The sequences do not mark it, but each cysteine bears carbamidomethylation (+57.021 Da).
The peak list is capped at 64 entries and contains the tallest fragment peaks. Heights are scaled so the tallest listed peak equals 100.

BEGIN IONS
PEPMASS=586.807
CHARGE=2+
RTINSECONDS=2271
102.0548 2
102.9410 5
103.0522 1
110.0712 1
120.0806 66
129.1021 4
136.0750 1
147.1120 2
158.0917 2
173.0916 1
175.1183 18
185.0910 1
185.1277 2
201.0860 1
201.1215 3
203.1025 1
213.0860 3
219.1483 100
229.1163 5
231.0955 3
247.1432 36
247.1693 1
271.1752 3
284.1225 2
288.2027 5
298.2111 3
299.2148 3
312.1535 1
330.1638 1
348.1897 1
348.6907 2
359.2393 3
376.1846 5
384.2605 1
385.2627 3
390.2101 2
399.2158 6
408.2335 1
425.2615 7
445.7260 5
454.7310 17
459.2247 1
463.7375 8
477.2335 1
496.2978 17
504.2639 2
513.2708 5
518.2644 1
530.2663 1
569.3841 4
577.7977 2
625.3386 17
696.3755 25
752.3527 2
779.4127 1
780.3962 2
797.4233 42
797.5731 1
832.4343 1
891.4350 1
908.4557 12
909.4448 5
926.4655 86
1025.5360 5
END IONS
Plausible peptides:
  FVETAEAHIR, 0.99
Mods: none | Chemical formula: C52H81N15O16 | Calculated mass: 1171.5986 Da | Order taken from the database: none
Labelled peaks:
a2	219.1483
y8	926.4655
imm(F)	120.0806
y7	797.4233
b2	247.1432
y6	696.3755
y1	175.1183
y5	625.3386
y8-H2O^2	454.7310
y4	496.2978
y8-H2O	908.4557
y8^2	463.7375
y3	425.2615
y7^2	399.2158
b3	376.1846
y2	288.2027
internal-VE	229.1163
y8-NH3	909.4448
y9^2	513.2708
y9	1025.5360
y2-NH3	271.1752
internal-VE-CO	201.1215
internal-ET-H2O	213.0860
internal-ET	231.0955
precursor-H2O^2	577.7977
y6^2	348.6907
y9-H2O^2	504.2639
imm(E)	102.0548
y1-NH3	158.0917
y7-H2O^2	390.2101
y7-NH3	780.3962
b4-H2O	459.2247
imm(H)	110.0712
internal-AE	201.0860
internal-VET	330.1638
y3-NH3	408.2335
b4	477.2335
internal-TA	173.0916
y7-H2O	779.4127
a3	348.1897
internal-ET-CO	203.1025
internal-VET-H2O	312.1535

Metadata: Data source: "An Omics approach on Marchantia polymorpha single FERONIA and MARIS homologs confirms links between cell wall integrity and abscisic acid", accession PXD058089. Organism(s): Marchantia polymorpha. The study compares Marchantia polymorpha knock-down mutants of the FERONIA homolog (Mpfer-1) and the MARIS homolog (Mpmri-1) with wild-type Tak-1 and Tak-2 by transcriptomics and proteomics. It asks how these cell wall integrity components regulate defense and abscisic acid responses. Experimental condition: run type: fraction series; material: thallus with rhizoids; pooled conditions: Tak-1, Tak-2, Mpfer-1, Mpmri-1; extract: strong cation exchange fractionation; fraction: SCX fraction 8. The digestion used trypsin. MS instrument: Q Exactive Plus | fragmentation: HCD.